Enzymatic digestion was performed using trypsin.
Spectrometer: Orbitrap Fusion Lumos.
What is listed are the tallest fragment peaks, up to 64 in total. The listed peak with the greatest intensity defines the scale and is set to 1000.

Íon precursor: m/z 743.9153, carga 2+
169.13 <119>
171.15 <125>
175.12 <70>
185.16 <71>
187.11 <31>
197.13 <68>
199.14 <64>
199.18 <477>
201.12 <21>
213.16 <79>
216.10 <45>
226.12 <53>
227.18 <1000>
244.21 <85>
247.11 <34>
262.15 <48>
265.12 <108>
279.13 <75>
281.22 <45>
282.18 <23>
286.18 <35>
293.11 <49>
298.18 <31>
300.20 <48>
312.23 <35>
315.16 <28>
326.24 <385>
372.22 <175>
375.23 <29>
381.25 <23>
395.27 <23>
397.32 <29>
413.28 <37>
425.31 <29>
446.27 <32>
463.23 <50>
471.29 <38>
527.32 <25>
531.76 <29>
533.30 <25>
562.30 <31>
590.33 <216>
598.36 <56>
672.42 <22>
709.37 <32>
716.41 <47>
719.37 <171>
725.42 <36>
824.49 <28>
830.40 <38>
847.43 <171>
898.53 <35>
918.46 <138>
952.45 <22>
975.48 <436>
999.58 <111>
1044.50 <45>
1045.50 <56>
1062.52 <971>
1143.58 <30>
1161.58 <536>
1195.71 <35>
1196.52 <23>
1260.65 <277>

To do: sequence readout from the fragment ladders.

The neutral mass is 1485.816 Da for the 2+ precursor at m/z 743.9153.

y series, C-terminal end first, starting from the mass of water plus a proton (19.018):
y1 175.12: +156.10 = R
y2 262.15: +87.03 = S
y3 375.23: +113.08 = L/I
y4 446.27: +71.04 = A
y5 533.30: +87.03 = S
y6 590.33: +57.03 = G
y7 719.37: +129.04 = E
y8 847.43: +128.06 = Q
y9 918.46: +71.03 = A
y10 975.48: +57.02 = G
y11 1062.52: +87.04 = S
y12 1161.58: +99.06 = V
y13 1260.65: +99.07 = V
From the last y ion to the whole peptide (MH+): 226.17 = possibly L/I + L/I

From the N-terminus, the b series, with one proton (1.007) as its origin:
b2 227.18: +226.17 = possibly L/I + L/I
b3 326.24: +99.06 = V
b4 425.31: +99.07 = V

Combined: [226.17 Da]VVSGAQEGSALSR. These steps give only the mass of each gap. I and L are not distinguished.

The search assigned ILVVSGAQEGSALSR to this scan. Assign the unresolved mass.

IL accounts for the 226.17 gap (calc. 226.168).
Total: 1485.815 Da calculated, 1485.816 Da from the precursor.

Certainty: very high
Marked peaks:
  175.12 y1
  262.15 y2
  375.23 y3
  446.27 y4
  533.30 y5
  590.33 y6
  719.37 y7
  847.43 y8
  918.46 y9
  975.48 y10
  1062.52 y11
  531.76 y11++
  1161.58 y12
  1260.65 y13
  227.18 b2
  326.24 b3
  425.31 b4
  830.40 y8-NH3
  1044.50 y11-H2O
  1045.50 y11-NH3
  1143.58 y12-H2O
  199.18 a2
  397.32 a4
  171.15 int(VV-CO)
  185.16 int(LV-CO)
  187.11 int(VS)
  199.14 int(VV)
  201.12 int(LS)
  213.16 int(LV)
  216.10 int(SGA)
  286.18 int(VVS)
  312.23 int(LVV)
  315.16 int(VSGA)